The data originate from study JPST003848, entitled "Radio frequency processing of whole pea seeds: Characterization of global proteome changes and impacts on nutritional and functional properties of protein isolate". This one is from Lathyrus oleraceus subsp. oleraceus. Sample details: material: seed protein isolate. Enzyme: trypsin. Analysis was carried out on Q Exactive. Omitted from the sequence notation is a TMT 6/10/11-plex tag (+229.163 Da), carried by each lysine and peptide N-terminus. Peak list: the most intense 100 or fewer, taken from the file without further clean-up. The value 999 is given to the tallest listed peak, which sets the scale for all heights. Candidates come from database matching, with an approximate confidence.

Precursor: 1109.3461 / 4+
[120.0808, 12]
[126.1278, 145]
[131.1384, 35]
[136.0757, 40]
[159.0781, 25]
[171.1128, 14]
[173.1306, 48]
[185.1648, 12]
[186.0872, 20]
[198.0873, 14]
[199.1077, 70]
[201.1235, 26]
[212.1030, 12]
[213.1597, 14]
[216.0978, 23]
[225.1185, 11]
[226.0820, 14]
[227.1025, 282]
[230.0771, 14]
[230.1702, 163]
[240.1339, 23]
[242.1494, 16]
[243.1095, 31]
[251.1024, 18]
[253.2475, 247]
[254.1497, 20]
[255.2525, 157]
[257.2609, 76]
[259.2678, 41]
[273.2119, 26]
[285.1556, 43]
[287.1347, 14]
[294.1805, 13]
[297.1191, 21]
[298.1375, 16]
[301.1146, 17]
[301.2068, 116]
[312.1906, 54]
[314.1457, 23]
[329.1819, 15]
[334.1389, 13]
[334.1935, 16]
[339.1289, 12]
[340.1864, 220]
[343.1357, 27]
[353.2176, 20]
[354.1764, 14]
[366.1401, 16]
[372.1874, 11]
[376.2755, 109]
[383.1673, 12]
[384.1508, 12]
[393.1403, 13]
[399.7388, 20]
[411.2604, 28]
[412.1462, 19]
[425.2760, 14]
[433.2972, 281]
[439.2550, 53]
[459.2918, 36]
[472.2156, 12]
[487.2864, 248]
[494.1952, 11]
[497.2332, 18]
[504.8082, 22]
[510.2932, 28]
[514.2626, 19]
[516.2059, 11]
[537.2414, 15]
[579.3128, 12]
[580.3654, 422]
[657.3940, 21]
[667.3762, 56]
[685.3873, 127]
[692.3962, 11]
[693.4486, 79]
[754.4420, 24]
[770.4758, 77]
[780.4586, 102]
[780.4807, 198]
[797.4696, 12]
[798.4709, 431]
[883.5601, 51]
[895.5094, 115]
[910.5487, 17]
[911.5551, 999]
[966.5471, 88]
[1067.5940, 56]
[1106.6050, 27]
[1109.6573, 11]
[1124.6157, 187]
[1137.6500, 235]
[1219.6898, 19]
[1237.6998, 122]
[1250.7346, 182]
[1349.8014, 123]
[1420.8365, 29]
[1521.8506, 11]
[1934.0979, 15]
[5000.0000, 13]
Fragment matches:
120.08 imm(F)
126.13 tag reporter
131.14 tag reporter
136.08 imm(Y)
159.08 int(AS)
171.11 int(VA)
185.16 int(LV-CO)
186.09 int(NA)
198.09 int(SQ-H2O)
199.11 int(PT)
201.12 int(SL)
213.16 int(LV)
216.10 int(SQ)
227.10 int(PE)
230.08 int(ND)
230.17 tag ion
242.15 int(LQ)
243.11 int(QN)
273.21 a1
285.16 int(ING)
287.13 int(ASQ)
294.18 int(PTL-H2O)
301.11 int(AND)
301.21 b1
312.19 int(PTL)
314.15 int(QNA)
329.18 int(SLQ)
340.19 int(LPE)
372.19 int(SING)
376.28 y1
393.14 int(NDY)
425.28 int(PTLL)
433.30 y2
439.26 y6-H2O(2+)
459.29 a2
487.29 b2
510.29 int(PELVA)
580.37 y3
657.39 a4
667.38 b4-H2O
685.39 b4
693.45 y4
770.48 a5
780.46 b5-H2O
780.48 y5
798.47 b5
883.56 a6
895.51 y6
911.56 b6
966.55 y7
1067.59 y8
1106.61 y9-H2O
1109.66 a8
1124.62 y9
1137.65 b8
1219.69 y10-H2O
1237.70 y10
1250.73 b9
1349.80 b10
1420.84 b11
1521.85 y13
1934.10 b16
Candidate peptides:
1. AWPTLLPELVASLQNASQANDYTSINGILGTADSIFGK [99%]
Modifications: only the fixed ones
Monoisotopic mass: 4433.3524 Da
Error: +0.6 ppm
Bonds covered: 21 of 37
From protein: Importin N-terminal domain-containing protein (KIW84_045479, A0A9D4XN97)
Location: 124-161
Taxon: Pisum sativum
Order not fixed by the main ion series: P3-T4, P7-E8, S12-A16, S17-I25, N26-I28